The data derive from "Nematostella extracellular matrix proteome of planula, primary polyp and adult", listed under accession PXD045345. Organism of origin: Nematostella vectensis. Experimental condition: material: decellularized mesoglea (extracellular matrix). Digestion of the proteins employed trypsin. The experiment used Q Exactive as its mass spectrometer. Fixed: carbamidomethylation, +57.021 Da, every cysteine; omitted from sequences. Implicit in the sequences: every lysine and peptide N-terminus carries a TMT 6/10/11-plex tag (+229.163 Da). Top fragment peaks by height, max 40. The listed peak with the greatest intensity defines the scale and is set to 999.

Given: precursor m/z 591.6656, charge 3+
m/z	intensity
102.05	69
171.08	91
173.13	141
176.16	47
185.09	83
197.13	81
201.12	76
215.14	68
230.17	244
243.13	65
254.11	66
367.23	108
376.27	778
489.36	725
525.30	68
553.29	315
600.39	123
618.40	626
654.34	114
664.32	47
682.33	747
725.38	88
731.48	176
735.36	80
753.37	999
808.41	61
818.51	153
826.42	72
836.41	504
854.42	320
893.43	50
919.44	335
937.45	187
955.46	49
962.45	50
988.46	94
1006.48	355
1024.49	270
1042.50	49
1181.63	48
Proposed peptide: HGEEATTSLEIK
Estimated probability: 99%
Modifications: only the fixed ones | Formula: C71[13C]8H131N17[15N]2O26 | Precursor error: +1.6 ppm | Matched intensity: 84% | Backbone bonds with an ion: 10 of 11 | Source protein: Ig-like domain-containing protein (NEMVEDRAFT_v1g80686, A7RGL8) | Protein's organism: Nematostella vectensis
Annotation:
102.05	69	immonium E
171.08	91	none
173.13	141	internal SL-CO
176.16	47	none
185.09	83	none
197.13	81	none
201.12	76	internal SL
215.14	68	internal LE-CO
230.17	244	whole tag
243.13	65	internal LE
254.11	66	none
367.23	108	b1
376.27	778	y1
489.36	725	y2
525.30	68	a3
553.29	315	b3
600.39	123	y3-H2O
618.40	626	y3
654.34	114	a4
664.32	47	b4-H2O
682.33	747	b4
725.38	88	a5
731.48	176	y4
735.36	80	b5-H2O
753.37	999	b5
808.41	61	none
818.51	153	y5
826.42	72	a6
836.41	504	b6-H2O
854.42	320	b6
893.43	50	none
919.44	335	none
937.45	187	b7-H2O
955.46	49	b7
962.45	50	none
988.46	94	none
1006.48	355	none
1024.49	270	b8-H2O
1042.50	49	b8
1181.63	48	none